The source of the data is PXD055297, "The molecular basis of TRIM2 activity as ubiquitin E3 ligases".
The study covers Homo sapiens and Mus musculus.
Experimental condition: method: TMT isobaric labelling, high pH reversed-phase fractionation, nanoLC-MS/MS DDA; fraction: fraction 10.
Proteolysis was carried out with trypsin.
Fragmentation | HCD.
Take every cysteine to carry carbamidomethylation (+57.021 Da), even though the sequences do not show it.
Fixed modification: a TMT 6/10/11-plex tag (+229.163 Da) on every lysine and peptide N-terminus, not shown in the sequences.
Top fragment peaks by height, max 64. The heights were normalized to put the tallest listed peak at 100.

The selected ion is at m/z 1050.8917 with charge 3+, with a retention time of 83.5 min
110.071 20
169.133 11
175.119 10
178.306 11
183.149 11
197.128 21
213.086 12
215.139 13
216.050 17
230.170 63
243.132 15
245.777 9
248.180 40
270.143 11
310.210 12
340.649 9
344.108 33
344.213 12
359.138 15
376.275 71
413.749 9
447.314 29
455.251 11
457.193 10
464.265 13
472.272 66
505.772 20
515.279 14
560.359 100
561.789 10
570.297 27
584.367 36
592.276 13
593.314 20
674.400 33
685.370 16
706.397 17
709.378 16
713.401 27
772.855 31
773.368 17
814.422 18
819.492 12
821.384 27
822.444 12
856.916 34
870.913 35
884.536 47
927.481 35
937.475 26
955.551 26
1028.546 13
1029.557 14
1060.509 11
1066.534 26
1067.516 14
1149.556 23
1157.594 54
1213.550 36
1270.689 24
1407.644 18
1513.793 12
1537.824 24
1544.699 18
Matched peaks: 376.275 -> y1 | 447.314 -> y2 | 584.367 -> y3 | 713.401 -> y4 | 413.749 -> y5(2+) | 955.551 -> y6 | 685.370 -> y10(2+) | 1537.824 -> y12 | 344.213 -> b1 | 472.272 -> b2 | 814.422 -> b6 | 1028.546 -> b8 | 1157.594 -> b9 | 1270.689 -> b10 | 455.251 -> b2-NH3 | 270.143 -> int(TPA) | 110.071 -> imm(H) | 230.170 -> cleaved tag | 1029.557 -> b8 13C
Proposed peptides:
  NQPGSTLTEILETPATGQQELEHAK | near certain, 99%
Calculated monoisotopic mass: 3149.6610 Da
Precursor error: -2.5 ppm
Matched intensity: 36%
Bond coverage: 14 of 24
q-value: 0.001
From protein: Ras GTPase-activating-like protein IQGAP2 (Iqgap2, Q3UQ44)
Position in protein: 1313-1337
Observed mass: 3149.653 Da